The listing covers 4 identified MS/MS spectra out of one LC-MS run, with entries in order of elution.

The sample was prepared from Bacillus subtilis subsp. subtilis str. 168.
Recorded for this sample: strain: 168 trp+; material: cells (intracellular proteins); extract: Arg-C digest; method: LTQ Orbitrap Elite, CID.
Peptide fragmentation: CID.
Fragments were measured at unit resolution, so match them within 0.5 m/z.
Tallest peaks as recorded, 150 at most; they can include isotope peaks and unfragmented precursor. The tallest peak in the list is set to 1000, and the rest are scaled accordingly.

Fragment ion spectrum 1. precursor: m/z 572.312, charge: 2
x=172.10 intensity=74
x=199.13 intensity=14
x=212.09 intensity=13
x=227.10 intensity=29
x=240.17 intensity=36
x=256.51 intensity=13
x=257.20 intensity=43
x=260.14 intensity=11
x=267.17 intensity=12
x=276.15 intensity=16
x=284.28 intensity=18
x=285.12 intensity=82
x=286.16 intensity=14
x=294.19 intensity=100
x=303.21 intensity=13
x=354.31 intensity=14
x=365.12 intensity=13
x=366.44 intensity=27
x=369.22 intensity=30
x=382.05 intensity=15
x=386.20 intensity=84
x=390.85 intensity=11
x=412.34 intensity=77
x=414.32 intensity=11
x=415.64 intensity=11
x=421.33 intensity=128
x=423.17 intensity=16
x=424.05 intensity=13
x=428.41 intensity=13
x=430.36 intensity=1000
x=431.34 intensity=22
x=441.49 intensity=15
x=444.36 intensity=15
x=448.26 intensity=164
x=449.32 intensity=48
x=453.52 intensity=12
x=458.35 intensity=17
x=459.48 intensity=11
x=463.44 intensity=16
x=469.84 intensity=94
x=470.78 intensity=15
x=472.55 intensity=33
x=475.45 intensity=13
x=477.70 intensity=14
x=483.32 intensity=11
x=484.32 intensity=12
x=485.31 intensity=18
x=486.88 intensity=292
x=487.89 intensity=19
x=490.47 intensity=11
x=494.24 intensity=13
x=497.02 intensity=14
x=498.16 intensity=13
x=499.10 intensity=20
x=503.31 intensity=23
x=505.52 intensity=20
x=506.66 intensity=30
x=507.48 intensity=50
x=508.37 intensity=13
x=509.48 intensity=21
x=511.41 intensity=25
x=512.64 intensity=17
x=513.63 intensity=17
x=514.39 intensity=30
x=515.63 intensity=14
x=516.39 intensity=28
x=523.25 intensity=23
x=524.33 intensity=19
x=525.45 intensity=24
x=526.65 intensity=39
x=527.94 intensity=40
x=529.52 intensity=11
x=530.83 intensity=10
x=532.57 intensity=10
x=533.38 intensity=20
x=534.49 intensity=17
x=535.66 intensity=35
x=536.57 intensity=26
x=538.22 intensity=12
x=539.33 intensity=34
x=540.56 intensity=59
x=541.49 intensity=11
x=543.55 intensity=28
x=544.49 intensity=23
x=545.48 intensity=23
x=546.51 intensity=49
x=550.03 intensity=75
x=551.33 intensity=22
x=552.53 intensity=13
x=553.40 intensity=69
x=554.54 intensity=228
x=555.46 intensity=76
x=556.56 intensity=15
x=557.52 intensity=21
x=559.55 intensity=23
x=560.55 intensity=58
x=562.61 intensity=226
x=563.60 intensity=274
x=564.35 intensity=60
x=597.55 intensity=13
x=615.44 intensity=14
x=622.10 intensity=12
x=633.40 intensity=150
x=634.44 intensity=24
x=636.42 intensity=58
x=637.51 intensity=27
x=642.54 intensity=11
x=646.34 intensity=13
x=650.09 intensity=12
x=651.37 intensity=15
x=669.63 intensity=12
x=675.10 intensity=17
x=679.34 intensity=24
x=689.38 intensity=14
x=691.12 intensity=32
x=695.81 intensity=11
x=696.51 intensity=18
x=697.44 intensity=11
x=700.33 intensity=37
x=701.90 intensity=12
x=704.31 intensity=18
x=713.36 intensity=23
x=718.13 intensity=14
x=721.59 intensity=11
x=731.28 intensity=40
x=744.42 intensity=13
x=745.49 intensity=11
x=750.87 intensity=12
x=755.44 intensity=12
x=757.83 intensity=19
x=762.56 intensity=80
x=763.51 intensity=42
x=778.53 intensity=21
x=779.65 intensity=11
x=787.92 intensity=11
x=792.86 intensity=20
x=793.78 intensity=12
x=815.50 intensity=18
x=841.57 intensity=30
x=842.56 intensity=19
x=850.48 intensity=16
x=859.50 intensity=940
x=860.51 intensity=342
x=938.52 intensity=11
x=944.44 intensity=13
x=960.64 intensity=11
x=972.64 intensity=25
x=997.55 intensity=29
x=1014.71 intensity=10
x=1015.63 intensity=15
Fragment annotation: [(294.19, "y2"), (448.26, "y4"), (633.40, "y6"), (762.56, "y7"), (859.50, "y8"), (972.64, "y9"), (486.88, "y9²⁺"), (172.10, "b2"), (285.12, "b3"), (511.41, "b5"), (997.55, "b10"), (841.57, "y8-H2O"), (421.33, "y8-H2O²⁺"), (551.33, "b6-NH3"), (679.34, "b7-NH3"), (257.20, "a3"), (430.36, "y8²⁺ or y4-H2O"), (563.60, "prec-H2O²⁺"), (449.32, "y4 iso1"), (634.44, "y6 iso1"), (763.51, "y7 iso1"), (842.56, "y8-H2O iso1"), (860.51, "y8 iso1")]
Leading candidate: GNLPEGKPGFK
Probability correct: 0.99
Competing matches: -
Chemical formula: C52H82N14O15 | Backbone bonds with an ion: 7 of 10 | Source protein: Putative efflux system component YknX (yknX, O31710)

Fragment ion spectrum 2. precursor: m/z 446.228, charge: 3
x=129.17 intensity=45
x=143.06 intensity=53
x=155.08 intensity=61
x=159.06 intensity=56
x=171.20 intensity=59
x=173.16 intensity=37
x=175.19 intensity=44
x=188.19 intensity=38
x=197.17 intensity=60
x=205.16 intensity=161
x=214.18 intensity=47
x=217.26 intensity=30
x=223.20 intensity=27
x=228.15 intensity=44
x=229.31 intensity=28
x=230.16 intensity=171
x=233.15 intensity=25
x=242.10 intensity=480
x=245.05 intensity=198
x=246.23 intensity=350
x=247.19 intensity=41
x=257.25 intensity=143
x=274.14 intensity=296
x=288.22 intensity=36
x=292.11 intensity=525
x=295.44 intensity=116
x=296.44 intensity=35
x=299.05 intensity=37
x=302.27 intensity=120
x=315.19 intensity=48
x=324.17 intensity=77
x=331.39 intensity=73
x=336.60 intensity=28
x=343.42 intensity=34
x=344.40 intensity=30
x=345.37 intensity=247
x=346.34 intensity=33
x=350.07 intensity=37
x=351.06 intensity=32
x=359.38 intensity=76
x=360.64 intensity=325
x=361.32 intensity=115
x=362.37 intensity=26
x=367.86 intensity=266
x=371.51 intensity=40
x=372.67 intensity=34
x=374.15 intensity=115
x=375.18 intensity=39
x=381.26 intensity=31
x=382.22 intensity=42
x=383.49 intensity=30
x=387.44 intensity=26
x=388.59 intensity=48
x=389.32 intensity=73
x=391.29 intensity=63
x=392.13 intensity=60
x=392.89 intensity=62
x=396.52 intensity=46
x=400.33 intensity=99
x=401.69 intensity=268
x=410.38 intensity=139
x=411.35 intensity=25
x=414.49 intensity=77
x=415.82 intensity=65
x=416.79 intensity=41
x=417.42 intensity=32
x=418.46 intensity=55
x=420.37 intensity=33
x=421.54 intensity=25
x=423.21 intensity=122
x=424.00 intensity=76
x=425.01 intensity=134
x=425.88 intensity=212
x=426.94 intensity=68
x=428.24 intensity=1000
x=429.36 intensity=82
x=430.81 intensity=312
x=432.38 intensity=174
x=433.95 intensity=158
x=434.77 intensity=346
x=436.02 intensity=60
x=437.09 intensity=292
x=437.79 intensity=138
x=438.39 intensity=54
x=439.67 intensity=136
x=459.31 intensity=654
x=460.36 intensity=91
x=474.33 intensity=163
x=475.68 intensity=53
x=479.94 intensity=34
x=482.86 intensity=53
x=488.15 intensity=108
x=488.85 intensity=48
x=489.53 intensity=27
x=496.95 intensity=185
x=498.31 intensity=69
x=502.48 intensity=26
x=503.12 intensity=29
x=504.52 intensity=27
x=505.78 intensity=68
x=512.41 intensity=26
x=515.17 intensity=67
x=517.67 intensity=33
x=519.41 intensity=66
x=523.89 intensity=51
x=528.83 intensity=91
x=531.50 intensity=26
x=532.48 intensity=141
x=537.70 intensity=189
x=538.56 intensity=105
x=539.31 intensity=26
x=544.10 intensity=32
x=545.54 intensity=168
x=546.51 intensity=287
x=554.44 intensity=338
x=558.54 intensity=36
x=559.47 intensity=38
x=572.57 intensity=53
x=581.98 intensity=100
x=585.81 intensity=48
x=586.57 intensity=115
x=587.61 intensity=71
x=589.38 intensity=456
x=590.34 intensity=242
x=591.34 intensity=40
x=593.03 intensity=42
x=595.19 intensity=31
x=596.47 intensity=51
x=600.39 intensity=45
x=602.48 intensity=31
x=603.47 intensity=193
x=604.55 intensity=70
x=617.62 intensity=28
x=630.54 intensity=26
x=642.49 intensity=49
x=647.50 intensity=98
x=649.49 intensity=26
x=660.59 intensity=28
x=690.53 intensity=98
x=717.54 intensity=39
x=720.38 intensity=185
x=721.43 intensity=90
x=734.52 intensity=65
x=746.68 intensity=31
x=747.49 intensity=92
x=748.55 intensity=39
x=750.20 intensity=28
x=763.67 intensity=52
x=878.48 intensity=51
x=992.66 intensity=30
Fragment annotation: [(246.23, "y2"), (345.37, "y3"), (734.52, "b6"), (367.86, "b6²⁺"), (496.95, "b8²⁺"), (302.27, "y5²⁺ or b5-H2O²⁺"), (432.38, "y7²⁺ or b7²⁺"), (474.33, "y4 or b4"), (603.47, "y5 or y10²⁺")]
Leading candidate: MDQVFIEEVVK
Probability correct: 0.90
Competing matches: -
Chemical formula: C60H97N13O19S | Backbone bonds with an ion: 3 of 10

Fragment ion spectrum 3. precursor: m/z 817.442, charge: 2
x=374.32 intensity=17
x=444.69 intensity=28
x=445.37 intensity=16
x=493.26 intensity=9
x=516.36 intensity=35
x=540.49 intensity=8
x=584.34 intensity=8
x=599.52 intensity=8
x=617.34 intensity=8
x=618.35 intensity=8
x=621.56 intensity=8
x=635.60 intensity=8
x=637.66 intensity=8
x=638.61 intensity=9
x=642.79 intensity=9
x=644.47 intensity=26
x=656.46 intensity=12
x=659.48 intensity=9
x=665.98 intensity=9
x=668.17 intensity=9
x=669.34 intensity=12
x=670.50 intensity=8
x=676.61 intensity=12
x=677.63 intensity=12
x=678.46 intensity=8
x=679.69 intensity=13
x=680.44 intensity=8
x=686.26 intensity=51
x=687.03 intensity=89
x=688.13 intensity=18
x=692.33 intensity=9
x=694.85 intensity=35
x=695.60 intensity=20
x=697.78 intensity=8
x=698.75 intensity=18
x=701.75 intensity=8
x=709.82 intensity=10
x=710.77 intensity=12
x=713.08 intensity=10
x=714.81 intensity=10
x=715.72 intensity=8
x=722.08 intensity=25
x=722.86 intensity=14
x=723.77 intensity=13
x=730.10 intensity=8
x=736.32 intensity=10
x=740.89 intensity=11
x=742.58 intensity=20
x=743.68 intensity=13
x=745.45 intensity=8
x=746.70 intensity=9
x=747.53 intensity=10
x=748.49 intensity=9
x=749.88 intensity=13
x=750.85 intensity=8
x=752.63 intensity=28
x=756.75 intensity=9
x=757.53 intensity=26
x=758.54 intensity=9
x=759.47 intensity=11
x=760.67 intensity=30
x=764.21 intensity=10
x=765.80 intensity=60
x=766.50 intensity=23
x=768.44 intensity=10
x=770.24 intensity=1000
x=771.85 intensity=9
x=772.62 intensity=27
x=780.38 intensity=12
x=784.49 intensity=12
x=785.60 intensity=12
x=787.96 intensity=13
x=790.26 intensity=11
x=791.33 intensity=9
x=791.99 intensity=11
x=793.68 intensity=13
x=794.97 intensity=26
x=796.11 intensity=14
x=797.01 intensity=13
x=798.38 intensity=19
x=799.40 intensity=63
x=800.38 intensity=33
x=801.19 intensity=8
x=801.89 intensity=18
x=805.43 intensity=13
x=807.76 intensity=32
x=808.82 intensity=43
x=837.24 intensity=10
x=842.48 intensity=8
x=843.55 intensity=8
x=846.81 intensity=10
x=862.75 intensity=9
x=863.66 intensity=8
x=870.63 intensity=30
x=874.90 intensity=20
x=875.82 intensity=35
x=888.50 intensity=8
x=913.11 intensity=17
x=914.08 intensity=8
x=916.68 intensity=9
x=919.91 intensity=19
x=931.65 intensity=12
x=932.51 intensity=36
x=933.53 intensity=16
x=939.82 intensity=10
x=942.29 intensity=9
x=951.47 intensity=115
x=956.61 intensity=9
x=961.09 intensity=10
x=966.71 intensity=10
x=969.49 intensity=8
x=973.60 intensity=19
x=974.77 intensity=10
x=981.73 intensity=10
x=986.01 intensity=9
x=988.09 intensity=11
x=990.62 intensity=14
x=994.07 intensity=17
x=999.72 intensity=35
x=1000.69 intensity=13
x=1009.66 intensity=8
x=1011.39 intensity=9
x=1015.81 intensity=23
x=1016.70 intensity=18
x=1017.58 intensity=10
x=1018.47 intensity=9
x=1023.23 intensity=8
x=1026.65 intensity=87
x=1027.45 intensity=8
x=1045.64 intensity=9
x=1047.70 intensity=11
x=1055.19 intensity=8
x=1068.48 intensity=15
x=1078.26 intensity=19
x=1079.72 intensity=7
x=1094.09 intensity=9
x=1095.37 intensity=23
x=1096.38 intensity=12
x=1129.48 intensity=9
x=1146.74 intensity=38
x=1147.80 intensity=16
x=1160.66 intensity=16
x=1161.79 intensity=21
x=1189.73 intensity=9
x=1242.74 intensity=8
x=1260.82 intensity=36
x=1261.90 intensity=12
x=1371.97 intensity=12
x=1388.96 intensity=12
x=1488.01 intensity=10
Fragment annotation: [(516.36, "y6"), (644.47, "y7"), (757.53, "y8"), (870.63, "y9"), (999.72, "y10"), (1146.74, "y11"), (760.67, "y14²⁺"), (758.54, "y8 iso1"), (1000.69, "y10 iso1"), (1147.80, "y11 iso1")]
Leading candidate: NMQNFELLKAAGAVK
Probability correct: 0.90
Competing matches: -
Chemical formula: C72H120N20O21S | Backbone bonds with an ion: 7 of 14 | Source protein: Protein AroA(G) (aroA, P39912)

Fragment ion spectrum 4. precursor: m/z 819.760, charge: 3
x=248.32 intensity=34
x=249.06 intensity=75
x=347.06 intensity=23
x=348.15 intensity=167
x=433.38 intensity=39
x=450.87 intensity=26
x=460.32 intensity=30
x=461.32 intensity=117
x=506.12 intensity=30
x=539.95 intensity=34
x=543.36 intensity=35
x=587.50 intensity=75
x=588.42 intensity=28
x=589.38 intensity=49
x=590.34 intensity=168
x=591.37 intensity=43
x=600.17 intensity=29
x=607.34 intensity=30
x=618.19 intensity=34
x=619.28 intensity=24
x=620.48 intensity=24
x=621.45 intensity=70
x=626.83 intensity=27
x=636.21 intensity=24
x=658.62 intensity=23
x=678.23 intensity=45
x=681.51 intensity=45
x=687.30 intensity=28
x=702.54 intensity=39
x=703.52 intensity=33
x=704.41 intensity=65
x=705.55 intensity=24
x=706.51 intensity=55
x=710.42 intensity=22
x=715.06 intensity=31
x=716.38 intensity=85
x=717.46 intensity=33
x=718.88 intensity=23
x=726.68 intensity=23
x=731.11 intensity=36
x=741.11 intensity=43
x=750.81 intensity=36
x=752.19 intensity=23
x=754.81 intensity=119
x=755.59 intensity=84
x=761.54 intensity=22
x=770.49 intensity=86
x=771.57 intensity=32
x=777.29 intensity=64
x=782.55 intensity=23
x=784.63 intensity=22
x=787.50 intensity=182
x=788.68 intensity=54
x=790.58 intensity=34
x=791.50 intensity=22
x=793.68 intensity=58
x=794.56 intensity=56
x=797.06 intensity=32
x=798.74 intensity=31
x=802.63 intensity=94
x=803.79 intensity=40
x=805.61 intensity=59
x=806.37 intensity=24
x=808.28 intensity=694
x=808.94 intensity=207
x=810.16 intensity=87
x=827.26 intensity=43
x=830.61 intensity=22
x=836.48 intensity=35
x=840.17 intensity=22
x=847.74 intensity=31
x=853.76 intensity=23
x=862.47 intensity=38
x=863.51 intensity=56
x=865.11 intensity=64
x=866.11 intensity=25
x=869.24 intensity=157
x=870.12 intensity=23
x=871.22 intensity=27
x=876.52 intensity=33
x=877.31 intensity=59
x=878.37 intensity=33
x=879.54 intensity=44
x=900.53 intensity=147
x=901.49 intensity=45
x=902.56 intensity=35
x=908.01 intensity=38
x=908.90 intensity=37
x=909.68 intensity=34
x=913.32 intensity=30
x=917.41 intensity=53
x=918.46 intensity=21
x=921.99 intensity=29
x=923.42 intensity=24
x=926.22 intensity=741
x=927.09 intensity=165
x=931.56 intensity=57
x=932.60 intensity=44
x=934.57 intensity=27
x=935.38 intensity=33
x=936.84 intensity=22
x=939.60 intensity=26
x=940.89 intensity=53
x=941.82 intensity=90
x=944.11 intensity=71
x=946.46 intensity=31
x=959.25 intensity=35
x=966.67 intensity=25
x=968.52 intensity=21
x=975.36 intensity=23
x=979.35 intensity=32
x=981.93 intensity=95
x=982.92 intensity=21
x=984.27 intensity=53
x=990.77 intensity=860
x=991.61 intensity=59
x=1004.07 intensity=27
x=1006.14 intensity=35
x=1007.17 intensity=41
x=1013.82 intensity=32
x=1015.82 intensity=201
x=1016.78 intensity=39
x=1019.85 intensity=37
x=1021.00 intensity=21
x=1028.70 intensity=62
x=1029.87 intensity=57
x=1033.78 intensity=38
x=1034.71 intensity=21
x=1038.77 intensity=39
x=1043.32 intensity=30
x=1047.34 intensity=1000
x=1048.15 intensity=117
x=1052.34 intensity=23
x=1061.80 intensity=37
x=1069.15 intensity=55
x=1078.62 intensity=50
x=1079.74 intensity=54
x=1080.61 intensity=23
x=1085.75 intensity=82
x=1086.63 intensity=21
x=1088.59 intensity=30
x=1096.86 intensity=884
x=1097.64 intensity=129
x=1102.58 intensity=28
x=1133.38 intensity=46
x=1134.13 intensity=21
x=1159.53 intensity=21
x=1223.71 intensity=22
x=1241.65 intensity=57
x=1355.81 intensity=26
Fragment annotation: [(587.50, "y5"), (716.38, "y6"), (787.50, "y7"), (900.53, "y8"), (1028.70, "y9"), (1085.75, "y10"), (754.81, "y13²⁺"), (869.24, "y15²⁺"), (926.22, "y16²⁺"), (990.77, "y17²⁺"), (1047.34, "y18²⁺"), (1096.86, "y19²⁺"), (607.34, "b5"), (348.15, "b3-NH3"), (461.32, "b4-NH3"), (590.34, "b5-NH3"), (770.49, "y7-NH3 or b13-H2O²⁺"), (981.93, "y17-H2O²⁺ or y17-NH3²⁺"), (588.42, "y5 iso1"), (591.37, "b5-NH3 iso1"), (717.46, "y6 iso1"), (788.68, "y7 iso1"), (901.49, "y8 iso1"), (1086.63, "y10 iso1")]
Leading candidate: QHVLENLDFYLGQLAENVAKR
Probability correct: 0.99
Competing matches: -
Chemical formula: C110H173N31O33 | Backbone bonds with an ion: 12 of 20 | Source protein: Lactate utilization protein B (lutB, O07021)